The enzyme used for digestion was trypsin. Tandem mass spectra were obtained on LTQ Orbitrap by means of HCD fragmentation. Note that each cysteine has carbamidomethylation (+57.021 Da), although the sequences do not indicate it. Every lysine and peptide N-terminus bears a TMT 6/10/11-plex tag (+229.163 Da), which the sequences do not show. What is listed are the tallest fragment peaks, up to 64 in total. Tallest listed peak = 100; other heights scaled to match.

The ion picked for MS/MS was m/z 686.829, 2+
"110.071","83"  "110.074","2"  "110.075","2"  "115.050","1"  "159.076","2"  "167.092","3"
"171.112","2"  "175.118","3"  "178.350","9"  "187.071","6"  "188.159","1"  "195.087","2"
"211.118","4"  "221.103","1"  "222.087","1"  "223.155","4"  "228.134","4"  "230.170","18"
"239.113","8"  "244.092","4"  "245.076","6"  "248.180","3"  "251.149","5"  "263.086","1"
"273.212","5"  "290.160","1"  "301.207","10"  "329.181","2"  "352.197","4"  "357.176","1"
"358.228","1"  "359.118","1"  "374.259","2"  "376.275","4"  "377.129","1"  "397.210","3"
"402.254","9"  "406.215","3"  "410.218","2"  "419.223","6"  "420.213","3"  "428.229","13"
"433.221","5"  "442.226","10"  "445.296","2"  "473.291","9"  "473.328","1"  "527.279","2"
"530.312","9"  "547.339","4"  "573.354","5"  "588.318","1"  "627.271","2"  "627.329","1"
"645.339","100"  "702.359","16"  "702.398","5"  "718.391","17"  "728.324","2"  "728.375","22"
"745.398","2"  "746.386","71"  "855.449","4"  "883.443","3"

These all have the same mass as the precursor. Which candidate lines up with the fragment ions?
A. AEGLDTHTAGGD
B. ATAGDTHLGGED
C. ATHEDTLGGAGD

B, that is, ATAGDTHLGGED.

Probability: 99%
Interpreted peaks:
m/z 645.339: b5
m/z 110.071: immonium H
m/z 746.386: b6
m/z 728.375: b6-H2O
m/z 230.170: tag ion
m/z 718.391: a6
m/z 301.207: b1
m/z 442.226: b7²⁺
m/z 530.312: b4
m/z 402.254: b2
m/z 473.291: b3
m/z 239.113: internal TH
m/z 187.071: internal GE
m/z 245.076: y2-H2O
m/z 273.212: a1
m/z 251.149: internal HL
m/z 433.221: b7-H2O²⁺
m/z 855.449: a7
m/z 223.155: internal HL-CO
m/z 244.092: internal AGD
m/z 228.134: internal LGG
m/z 211.118: internal TH-CO
m/z 352.197: internal THL
m/z 883.443: b7
m/z 171.112: internal LG
m/z 159.076: internal GE-CO
m/z 527.279: b9²⁺
m/z 627.271: y6
m/z 374.259: a2
m/z 445.296: a3
m/z 728.324: y7
m/z 627.329: b5-H2O
m/z 263.086: y2
m/z 377.129: y4
m/z 359.118: y4-H2O
m/z 357.176: internal LGGE
m/z 115.050: internal GG
m/z 221.103: internal TH-H2O